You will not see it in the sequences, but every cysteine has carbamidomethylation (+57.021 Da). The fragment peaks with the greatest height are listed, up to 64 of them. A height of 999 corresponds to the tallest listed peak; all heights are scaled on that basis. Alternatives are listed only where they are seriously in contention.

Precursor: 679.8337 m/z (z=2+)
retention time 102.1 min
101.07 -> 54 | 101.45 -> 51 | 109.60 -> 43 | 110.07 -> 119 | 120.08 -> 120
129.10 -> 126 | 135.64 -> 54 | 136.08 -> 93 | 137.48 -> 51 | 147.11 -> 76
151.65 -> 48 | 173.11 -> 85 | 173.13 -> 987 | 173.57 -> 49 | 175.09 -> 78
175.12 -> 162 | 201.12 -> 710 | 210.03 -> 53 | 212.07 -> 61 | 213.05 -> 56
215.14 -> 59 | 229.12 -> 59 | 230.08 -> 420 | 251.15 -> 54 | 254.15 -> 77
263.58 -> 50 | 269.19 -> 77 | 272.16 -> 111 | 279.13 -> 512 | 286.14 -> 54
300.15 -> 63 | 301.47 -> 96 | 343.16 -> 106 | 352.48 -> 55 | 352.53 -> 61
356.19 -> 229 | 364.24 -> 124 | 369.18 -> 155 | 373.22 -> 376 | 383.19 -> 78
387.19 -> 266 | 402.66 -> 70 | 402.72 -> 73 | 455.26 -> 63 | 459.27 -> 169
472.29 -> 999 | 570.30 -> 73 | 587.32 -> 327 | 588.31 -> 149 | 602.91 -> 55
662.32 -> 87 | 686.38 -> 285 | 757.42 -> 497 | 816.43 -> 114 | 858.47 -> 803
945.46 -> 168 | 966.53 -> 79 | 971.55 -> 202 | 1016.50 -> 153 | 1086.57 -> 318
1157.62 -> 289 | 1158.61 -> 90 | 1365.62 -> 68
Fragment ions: y1 = 175.12, b2-H2O = 212.07, b2-NH3 = 213.05, b2 = 230.08, y6-NH3^2+ = 286.14, b3 = 343.16, y5 = 459.27, y6-H2O = 570.30, y6 = 588.31, y8 = 816.43, y9 = 945.46, y10 = 1016.50
Best match: DNLAEEVEGVAGR, 90%
PTMs: none
Molecular formula: C55H91N17O23
Calculated mass: 1357.6474 Da
Explained intensity: 15%
Bond coverage: 7 of 12
Measured neutral mass: 1357.653 Da
Likely interfering peptide: SLADLTAVDVPTR/2 at m/z 679.37, with b2 = 201.12, b3 = 272.16, y3 = 373.22, b4 = 387.19, y4 = 472.29, y5 = 587.32, y6 = 686.38, y7 = 757.42, y8 = 858.47, y9 = 971.55, y10 = 1086.57, y11 = 1157.62

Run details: Derived from Sus scrofa domesticus. Digestion: trypsin. Note that the data were acquired on Q Exactive HF with HCD fragmentation.